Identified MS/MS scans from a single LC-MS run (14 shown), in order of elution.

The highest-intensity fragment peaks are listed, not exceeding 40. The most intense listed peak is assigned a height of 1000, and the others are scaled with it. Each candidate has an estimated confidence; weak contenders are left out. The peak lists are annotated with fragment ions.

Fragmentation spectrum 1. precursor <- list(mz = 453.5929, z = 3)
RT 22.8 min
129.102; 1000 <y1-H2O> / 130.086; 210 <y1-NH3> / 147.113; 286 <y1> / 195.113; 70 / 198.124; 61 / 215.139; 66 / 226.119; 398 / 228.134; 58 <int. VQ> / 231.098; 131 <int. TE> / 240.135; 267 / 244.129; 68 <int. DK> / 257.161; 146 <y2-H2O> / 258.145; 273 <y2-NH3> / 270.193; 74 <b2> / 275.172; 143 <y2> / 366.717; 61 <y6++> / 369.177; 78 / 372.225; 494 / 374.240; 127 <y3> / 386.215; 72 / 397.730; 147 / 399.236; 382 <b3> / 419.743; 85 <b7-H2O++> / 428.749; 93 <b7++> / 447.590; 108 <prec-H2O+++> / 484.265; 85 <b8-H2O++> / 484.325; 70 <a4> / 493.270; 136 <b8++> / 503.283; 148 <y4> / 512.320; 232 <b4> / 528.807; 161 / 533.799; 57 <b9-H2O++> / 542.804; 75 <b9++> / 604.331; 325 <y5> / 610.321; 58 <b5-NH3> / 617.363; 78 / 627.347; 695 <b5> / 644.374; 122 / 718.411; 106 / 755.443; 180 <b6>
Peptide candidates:
1) RIELDKTEVQK [near certain, 99%]
Backbone bonds with an ion: 9 of 10; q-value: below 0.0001

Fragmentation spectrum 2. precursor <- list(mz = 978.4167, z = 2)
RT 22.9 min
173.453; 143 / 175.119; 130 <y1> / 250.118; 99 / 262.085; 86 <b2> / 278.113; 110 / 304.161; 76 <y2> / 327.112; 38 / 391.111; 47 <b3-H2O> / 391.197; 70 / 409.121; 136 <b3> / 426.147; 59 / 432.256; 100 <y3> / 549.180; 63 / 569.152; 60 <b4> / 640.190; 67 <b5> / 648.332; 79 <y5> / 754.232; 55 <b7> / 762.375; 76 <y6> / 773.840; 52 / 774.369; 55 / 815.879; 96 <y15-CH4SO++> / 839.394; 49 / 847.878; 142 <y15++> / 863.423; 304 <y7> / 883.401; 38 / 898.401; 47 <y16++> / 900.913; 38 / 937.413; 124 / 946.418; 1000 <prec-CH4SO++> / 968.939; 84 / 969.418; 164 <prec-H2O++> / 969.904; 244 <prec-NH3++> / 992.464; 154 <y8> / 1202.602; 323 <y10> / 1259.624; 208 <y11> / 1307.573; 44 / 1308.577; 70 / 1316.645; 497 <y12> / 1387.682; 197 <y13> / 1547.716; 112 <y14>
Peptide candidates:
1) C(+57.02)TM(+15.99)C(+57.02)AGGPLETNSEKER [near certain, 99%]
Backbone bonds with an ion: 14 of 16; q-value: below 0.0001

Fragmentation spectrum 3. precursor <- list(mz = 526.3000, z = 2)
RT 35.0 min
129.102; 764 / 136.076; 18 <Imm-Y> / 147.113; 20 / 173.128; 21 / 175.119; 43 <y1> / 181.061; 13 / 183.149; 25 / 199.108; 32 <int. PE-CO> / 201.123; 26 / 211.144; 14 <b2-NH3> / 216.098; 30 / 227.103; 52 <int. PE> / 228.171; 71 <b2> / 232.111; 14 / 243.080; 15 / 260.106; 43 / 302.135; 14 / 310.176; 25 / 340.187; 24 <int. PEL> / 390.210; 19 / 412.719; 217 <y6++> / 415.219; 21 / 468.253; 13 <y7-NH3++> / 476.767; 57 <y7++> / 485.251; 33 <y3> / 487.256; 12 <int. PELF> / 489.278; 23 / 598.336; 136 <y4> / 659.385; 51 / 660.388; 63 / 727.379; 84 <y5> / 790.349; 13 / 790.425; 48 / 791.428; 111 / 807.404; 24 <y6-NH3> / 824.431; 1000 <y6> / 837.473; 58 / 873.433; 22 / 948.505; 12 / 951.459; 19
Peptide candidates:
1) VKPELFYR [near certain, 99%]
Backbone bonds with an ion: 6 of 7; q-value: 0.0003

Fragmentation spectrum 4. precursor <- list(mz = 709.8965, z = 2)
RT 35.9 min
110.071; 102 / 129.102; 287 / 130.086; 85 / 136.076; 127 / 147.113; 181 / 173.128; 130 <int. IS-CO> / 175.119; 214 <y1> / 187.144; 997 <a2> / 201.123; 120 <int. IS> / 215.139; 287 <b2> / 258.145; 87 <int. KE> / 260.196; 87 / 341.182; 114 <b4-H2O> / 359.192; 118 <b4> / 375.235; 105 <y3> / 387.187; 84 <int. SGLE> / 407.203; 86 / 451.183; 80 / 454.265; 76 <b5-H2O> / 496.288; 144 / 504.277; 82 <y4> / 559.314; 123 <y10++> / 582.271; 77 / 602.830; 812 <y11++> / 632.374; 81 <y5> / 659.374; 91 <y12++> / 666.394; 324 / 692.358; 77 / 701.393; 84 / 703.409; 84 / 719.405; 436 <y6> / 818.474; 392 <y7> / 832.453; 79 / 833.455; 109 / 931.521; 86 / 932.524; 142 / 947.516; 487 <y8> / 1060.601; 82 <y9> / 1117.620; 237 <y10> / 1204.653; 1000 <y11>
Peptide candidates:
1) TISGLEVSKESLR [near certain, 99%]
Backbone bonds with an ion: 11 of 12; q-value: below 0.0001

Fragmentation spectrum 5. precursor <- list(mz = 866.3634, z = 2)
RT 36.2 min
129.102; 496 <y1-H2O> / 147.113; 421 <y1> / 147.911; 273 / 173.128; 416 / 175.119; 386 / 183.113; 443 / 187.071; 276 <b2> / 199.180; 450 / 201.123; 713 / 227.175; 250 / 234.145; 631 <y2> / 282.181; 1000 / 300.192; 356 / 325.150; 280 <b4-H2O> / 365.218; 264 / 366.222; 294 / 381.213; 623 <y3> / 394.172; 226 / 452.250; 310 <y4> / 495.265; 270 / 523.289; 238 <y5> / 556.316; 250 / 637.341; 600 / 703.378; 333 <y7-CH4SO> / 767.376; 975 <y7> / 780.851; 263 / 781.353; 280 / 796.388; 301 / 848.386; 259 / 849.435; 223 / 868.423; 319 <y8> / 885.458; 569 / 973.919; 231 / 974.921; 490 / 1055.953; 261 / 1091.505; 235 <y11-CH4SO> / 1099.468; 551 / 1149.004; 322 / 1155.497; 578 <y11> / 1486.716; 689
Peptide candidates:
1) EGVGSM(+15.99)GDDTPM(+15.99)AAFSK [near certain, 99%]
Backbone bonds with an ion: 9 of 16; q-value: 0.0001

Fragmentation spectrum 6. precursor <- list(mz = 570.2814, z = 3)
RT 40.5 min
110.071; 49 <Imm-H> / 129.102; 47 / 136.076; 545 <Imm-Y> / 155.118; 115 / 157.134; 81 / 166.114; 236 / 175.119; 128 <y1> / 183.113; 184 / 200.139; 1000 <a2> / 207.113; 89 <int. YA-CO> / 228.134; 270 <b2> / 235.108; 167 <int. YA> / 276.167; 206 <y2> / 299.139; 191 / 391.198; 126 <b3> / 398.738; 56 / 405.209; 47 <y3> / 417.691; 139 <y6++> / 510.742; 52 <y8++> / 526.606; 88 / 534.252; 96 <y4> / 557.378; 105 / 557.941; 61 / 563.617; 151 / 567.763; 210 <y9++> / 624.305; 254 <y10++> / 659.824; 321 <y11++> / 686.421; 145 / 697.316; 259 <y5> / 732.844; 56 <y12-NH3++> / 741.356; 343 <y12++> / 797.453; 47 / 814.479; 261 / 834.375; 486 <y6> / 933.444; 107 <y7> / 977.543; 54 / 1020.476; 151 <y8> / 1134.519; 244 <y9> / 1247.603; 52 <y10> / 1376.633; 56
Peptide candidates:
1) NLYAINSVHYEETR [near certain, 99%]
Backbone bonds with an ion: 12 of 13; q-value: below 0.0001
Likely co-fragmented peptide: YYQEGLIVR (2+, m/z 570.81): y5 at 557.378; y6 at 686.421; y7 at 814.479; y8 at 977.543

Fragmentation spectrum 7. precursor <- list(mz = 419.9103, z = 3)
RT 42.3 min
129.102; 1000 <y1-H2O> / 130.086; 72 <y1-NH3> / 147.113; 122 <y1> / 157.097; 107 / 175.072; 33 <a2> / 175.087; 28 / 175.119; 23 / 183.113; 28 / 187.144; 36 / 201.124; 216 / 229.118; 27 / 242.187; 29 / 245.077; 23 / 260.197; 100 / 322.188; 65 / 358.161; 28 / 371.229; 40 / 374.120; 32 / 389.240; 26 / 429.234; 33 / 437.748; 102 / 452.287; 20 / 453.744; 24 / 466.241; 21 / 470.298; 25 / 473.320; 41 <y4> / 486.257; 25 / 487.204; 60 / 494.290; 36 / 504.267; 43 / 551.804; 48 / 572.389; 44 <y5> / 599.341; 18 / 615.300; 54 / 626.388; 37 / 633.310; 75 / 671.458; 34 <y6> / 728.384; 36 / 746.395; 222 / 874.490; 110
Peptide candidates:
1) DSGVEVVVGLRK [very likely, 85%]
Backbone bonds with an ion: 4 of 11; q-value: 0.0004

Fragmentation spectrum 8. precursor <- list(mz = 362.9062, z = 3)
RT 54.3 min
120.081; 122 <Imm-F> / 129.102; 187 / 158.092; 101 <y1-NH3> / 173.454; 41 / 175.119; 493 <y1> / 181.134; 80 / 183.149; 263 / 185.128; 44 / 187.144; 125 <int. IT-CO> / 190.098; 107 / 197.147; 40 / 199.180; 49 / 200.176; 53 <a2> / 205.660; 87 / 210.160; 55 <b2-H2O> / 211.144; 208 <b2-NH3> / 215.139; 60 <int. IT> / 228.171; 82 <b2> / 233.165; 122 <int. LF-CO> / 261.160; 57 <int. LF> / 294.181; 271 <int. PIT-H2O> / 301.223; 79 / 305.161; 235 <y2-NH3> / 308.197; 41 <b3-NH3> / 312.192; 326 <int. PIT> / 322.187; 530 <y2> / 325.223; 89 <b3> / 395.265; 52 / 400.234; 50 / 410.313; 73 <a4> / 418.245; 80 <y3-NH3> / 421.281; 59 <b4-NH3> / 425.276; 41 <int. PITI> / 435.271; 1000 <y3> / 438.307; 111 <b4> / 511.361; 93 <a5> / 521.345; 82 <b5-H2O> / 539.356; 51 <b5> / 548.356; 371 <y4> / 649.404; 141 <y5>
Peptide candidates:
1) KVPITILFR [near certain, 99%]
Backbone bonds with an ion: 7 of 8; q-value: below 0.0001

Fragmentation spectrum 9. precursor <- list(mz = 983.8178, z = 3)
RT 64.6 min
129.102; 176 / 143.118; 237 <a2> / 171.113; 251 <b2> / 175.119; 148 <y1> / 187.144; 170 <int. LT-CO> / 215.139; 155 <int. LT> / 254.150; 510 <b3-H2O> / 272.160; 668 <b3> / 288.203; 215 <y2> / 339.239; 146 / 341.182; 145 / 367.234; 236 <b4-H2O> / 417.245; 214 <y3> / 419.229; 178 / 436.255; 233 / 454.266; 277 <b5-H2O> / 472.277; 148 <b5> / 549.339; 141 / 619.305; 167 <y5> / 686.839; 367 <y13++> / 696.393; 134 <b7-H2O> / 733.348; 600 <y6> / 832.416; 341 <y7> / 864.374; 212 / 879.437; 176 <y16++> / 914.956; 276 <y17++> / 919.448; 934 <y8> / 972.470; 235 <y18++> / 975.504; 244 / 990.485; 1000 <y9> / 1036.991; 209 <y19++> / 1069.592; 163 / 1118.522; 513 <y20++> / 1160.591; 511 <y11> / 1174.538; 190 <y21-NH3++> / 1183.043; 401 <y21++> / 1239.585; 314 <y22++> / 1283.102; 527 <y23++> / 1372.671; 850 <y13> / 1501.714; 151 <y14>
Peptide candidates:
1) GLTLSLEYEDAKQEPDGLASVNSDELR [near certain, 99%]
Backbone bonds with an ion: 21 of 26; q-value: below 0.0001

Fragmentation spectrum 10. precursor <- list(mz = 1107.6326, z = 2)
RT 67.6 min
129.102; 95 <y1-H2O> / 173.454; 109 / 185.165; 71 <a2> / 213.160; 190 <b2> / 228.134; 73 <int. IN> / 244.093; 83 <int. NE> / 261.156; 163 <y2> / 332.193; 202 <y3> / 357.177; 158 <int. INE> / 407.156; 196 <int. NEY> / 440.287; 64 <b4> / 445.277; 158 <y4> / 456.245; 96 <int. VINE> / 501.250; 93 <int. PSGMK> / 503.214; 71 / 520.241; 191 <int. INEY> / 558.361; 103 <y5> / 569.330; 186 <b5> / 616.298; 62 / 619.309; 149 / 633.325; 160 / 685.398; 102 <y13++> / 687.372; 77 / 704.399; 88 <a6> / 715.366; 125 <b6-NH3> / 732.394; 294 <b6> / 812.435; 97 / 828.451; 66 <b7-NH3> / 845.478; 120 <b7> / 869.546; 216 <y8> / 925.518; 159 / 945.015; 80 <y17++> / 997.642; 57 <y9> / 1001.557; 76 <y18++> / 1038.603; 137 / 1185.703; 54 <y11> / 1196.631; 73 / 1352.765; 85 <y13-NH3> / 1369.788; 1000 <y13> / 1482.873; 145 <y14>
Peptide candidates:
1) LVINEYLPSGMKPTIIIANK [near certain, 99%]
Backbone bonds with an ion: 13 of 19; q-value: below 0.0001

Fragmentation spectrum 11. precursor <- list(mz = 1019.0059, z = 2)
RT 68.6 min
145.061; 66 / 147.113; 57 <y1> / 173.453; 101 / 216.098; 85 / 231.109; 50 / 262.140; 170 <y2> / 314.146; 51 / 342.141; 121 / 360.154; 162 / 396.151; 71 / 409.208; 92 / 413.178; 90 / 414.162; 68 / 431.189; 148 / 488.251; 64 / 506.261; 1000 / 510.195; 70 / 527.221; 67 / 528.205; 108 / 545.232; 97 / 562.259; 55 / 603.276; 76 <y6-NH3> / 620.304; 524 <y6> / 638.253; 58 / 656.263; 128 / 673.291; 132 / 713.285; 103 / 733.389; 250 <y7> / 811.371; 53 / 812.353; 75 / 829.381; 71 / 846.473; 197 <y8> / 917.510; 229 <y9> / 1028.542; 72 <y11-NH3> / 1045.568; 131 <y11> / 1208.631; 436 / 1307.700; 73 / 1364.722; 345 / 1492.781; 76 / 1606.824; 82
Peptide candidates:
1) GTC(+57.02)ILFGDGAGAAIIGATEDK [very likely, 90%]
Backbone bonds with an ion: 7 of 20; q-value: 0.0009

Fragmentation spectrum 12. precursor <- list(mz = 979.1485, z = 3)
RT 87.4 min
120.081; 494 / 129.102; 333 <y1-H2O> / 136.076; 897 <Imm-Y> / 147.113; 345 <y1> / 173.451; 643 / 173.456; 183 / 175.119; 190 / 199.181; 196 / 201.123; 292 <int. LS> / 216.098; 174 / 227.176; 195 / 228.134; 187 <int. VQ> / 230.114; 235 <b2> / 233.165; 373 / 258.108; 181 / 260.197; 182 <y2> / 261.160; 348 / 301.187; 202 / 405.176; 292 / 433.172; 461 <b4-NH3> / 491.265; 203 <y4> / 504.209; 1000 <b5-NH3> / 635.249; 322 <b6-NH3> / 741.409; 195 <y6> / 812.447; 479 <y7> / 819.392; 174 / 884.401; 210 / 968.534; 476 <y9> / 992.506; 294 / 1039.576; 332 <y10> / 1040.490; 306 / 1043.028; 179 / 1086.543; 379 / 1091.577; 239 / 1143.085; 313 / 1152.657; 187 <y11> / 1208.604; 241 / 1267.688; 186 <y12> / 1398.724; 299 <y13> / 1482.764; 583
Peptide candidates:
1) QTGYAMLSSGSVQQVMDLAGVAHLC(+57.02)AIK [very likely, 90%]
Backbone bonds with an ion: 11 of 27; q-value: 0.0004

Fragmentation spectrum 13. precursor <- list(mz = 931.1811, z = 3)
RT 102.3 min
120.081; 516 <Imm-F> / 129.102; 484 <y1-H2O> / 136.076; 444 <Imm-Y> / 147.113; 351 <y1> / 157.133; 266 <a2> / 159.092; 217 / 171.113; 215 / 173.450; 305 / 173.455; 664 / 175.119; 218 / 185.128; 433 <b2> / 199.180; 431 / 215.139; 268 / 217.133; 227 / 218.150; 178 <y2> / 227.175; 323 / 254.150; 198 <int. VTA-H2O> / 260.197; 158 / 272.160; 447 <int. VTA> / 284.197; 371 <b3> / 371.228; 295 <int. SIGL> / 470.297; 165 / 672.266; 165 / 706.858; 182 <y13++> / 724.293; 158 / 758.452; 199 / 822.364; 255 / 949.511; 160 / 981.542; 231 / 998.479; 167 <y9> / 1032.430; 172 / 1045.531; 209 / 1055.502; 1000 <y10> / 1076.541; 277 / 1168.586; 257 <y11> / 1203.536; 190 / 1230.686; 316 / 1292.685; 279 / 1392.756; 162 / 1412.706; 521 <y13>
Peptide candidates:
1) ALVLNSIGLVTALNPFIGYENSTSVAK [very likely, 90%]
Backbone bonds with an ion: 8 of 26; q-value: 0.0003

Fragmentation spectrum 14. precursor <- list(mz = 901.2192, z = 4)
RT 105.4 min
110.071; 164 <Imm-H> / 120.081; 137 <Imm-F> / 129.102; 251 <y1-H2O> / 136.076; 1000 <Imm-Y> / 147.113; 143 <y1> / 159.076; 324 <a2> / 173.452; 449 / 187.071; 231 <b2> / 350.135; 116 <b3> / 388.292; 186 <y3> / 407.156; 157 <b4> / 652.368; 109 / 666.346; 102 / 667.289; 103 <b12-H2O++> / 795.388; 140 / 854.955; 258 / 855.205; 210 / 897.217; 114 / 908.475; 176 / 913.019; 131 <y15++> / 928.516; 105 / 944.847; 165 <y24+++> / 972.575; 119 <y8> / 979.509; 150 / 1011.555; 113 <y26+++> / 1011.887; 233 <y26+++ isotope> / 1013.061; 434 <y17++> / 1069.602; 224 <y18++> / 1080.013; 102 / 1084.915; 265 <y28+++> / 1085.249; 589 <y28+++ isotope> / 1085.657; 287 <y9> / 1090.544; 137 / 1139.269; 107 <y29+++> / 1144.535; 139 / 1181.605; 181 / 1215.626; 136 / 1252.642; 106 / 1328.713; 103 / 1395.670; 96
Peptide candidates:
1) DAYGYTVHEVESLIAENKFNHVLENLIDKLK [very likely, 90%]
Backbone bonds with an ion: 12 of 30; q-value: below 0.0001

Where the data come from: The study's record names Sulfurospirillum multivorans and Sulfurospirillum cavolei NBRC 109482. Recorded for this sample: material: cells; extract: crude extract, short SDS gel cleanup. Cleavage enzyme: trypsin. Acquisition: HCD on Orbitrap Fusion.